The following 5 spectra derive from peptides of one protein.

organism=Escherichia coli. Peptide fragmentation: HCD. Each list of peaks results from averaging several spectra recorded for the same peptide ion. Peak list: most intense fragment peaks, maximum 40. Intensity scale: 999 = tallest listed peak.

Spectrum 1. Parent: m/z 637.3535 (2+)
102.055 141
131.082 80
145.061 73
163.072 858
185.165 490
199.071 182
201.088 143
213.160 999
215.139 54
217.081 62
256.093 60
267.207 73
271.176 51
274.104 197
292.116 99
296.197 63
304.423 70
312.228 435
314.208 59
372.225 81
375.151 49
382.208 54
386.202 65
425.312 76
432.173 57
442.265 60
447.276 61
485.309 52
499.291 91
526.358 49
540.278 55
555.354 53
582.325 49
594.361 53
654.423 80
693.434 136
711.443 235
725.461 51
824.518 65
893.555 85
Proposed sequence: VLVLTGAGISAESG
Conf.: 99%
Ion assignments:
Imm-E	102.055
y2-H2O	145.061
y2	163.072
a2	185.165
internal ES-H2O	199.071
internal AE	201.088
b2	213.160
internal LT	215.139
internal ES	217.081
y3-H2O	274.104
y3	292.116
internal VLT-H2O	296.197
b3	312.228
internal VLT	314.208
internal SAES	375.151
b4	425.312
y5-H2O	432.173
b5	526.358
b7	654.423
b8-H2O	693.434
b8	711.443
b9	824.518
b10-H2O	893.555

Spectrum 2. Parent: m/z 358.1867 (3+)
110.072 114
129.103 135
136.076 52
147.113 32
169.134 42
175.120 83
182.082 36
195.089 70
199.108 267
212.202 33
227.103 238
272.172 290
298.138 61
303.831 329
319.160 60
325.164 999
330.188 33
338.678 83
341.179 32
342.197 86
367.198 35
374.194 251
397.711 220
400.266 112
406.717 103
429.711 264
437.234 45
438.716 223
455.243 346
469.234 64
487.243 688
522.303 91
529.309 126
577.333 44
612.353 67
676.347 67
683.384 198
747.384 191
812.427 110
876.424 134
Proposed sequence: VPEAM(ox)EKPR
Conf.: 99%
Ion assignments:
a2	169.134
y1	175.120
y2	272.172
internal PEA	298.138
y8^3	325.164
y5^2	338.678
y6-CH4SO^2	342.197
y6^2	374.194
y3	400.266
y7-CH4SO^2	406.717
y7-H2O^2	429.711
y7^2	438.716
y8-CH4SO^2	455.243
y8^2	487.243
y4	529.309
y5-CH4SO	612.353
y5	676.347
y6-CH4SO	683.384
y6	747.384
y7-CH4SO	812.427
y7	876.424

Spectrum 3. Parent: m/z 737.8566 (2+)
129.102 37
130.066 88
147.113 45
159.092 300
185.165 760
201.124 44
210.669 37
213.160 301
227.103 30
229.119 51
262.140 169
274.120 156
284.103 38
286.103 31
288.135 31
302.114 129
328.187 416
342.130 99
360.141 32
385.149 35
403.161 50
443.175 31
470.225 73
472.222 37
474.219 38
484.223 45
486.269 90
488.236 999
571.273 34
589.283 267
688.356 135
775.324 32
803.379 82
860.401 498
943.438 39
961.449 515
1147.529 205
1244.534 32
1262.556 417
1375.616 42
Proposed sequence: VLDWTGDVTPEDK
Conf.: 99%
Ion assignments:
y1-H2O	129.102
y1	147.113
Imm-W	159.092
a2	185.165
internal VT	201.124
b2	213.160
internal PE	227.103
internal LD	229.119
y2	262.140
internal DW-CO	274.120
internal WT	288.135
internal DW	302.114
b3	328.187
internal PED	342.130
internal DWT-H2O	385.149
internal DWT	403.161
internal TPED	443.175
y4-H2O	470.225
y9-H2O^2	472.222
y4	488.236
y5-H2O	571.273
y5	589.283
y6	688.356
y7	803.379
y8	860.401
y9-H2O	943.438
y9	961.449
y10	1147.529
y11-H2O	1244.534
y11	1262.556

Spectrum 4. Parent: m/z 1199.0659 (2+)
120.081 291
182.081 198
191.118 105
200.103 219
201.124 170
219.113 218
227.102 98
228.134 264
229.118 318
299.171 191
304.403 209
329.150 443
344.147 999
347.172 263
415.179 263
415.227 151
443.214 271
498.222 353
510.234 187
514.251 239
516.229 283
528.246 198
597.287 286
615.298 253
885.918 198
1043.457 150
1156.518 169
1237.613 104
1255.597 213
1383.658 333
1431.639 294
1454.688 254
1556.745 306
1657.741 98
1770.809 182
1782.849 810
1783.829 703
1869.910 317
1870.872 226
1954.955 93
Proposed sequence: VEDVATPEGFDRDPELVQAFY
Conf.: 99%
Ion assignments:
Imm-F	120.081
y1	182.081
internal AF-CO	191.118
internal QA	200.103
a2	201.124
internal AF	219.113
internal PE	227.102
internal VQ	228.134
b2	229.118
internal VQA	299.171
y2	329.150
b3	344.147
internal QAF	347.172
internal EDVA	415.179
b4	443.214
y4-H2O	510.234
b5	514.251
y4	528.246
b6-H2O	597.287
b6	615.298
b16^2	885.918
y10	1237.613
b13	1431.639
y13	1556.745
b15	1657.741
b16	1770.809
y15	1782.849
y15+i	1783.829
b17	1869.910

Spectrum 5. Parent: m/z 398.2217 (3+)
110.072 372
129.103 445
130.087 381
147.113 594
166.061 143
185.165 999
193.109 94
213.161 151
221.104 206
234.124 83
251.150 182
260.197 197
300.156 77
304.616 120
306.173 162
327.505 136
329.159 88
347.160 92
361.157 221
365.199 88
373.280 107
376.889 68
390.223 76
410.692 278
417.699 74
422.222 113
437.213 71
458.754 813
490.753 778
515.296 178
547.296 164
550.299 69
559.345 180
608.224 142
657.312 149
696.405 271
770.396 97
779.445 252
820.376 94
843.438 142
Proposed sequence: VIHM(ox)HGELLK
Conf.: 99%
Ion assignments:
Imm-H	110.072
y1-H2O	129.103
y1-NH3	130.087
y1	147.113
a2	185.165
b2	213.161
internal IH	251.150
y2	260.197
internal GEL	300.156
y8^3	327.505
y9^3	365.199
y3	373.280
parent-CH4SO^3	376.889
y7-CH4SO^2	390.223
b7^2	410.692
y7^2	422.222
internal HGEL	437.213
y8-CH4SO^2	458.754
y8^2	490.753
y9-CH4SO^2	515.296
y9^2	547.296
y5	559.345
y6	696.405
y7-CH4SO	779.445
b7	820.376
y7	843.438

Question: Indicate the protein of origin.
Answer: NAD-dependent protein deacylase (cobB, P75960).

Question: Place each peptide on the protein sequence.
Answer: VPEAMEKPR (34-42), VLVLTGAGISAESG (43-56), VEDVATPEGFDRDPELVQAFY (72-92), VIHMHGELLK (143-152), VLDWTGDVTPEDK (161-173).

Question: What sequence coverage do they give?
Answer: 24% coverage, from 67 of 279 residues.